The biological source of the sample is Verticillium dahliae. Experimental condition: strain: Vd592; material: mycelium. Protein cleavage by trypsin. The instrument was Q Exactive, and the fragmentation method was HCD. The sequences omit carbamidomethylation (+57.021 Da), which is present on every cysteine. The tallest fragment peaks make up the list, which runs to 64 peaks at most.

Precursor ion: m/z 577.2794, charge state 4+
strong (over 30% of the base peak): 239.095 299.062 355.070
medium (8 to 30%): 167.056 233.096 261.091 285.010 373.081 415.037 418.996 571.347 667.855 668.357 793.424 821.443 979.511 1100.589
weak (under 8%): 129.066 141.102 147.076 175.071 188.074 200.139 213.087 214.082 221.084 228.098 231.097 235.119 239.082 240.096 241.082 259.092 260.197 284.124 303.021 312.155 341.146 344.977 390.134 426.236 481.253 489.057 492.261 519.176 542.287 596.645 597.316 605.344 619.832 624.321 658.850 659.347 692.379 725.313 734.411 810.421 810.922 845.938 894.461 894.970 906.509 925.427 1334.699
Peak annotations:
mz,ion
668.357,y12^2+ 13C
667.855,y12^2+
233.096,a2
261.091,b2
1100.589,y10
793.424,y7
1334.699,y12
492.261,y4
692.379,y6
659.347,y12-NH3^2+
341.146,int(PADG)
658.850,y12-H2O^2+
906.509,y8
845.938,y16^2+
894.970,y17^2+ 13C
284.124,int(PAD)
810.922,y15^2+ 13C
596.645,y17^3+
894.461,y17^2+
542.287,y10-NH3^2+
519.176,b4
810.421,y15^2+
605.344,y5
390.134,b3
Likeliest peptide: MEEEPADGIPHGHITSLSVMR
ID confidence: 99%
Mods: none
Calculated monoisotopic mass: 2305.0831 Da
Precursor mass error: +2.3 ppm
Intensity explained: 28%
Cleavages seen: 12 of 20
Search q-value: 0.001
Protein match: N-acetyltransferase domain-containing protein (BJF96_g2647, A0A2J8CBJ6)
Position in protein: 69-89
Organism: Verticillium dahliae
Precursor neutral mass: 2305.088 Da
Residues the ladder does not order: M1-E2, D7-I9, P10-H11, G12-H13, S18-R21